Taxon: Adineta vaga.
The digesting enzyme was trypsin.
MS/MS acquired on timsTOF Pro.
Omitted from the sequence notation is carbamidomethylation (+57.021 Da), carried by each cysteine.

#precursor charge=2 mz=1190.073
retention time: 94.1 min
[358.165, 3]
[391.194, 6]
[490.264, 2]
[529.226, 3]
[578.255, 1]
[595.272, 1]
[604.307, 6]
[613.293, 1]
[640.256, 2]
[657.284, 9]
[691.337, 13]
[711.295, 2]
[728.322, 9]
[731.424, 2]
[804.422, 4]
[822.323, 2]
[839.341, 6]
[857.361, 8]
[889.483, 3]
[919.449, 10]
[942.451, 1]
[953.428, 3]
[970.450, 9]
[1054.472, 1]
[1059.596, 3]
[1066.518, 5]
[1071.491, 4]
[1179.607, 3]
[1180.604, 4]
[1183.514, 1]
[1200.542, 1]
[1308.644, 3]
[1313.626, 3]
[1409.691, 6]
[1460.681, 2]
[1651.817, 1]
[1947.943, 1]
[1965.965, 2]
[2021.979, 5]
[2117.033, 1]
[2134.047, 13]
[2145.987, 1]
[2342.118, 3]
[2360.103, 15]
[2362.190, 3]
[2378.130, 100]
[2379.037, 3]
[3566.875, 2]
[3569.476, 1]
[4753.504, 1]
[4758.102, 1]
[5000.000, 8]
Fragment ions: 691.337 y6, 919.449 y8, 657.284 b6, 970.450 b9, 728.322 b7, 857.361 b8, 1409.691 y12, 604.307 y5, 391.194 y3, 2021.979 y18, 1066.518 y9, 804.422 y7, 1071.491 b10, 1180.604 y10 iso1, 1313.626 b12, 529.226 b5, 1179.607 y10, 953.428 b9-NH3, 1308.644 y11, 358.165 b3, 490.264 y4, 640.256 b6-NH3, 711.295 b7-NH3, 1460.681 b13, 1183.514 b11-NH3, 942.451 a9, 1651.817 y14, 1200.542 b11, 1947.943 y17-NH3, 1054.472 b10-NH3
What it could be:
#1 DELGNQAEITELFDLSNVTDR (high)
Molecular formula: C100H159N27O40
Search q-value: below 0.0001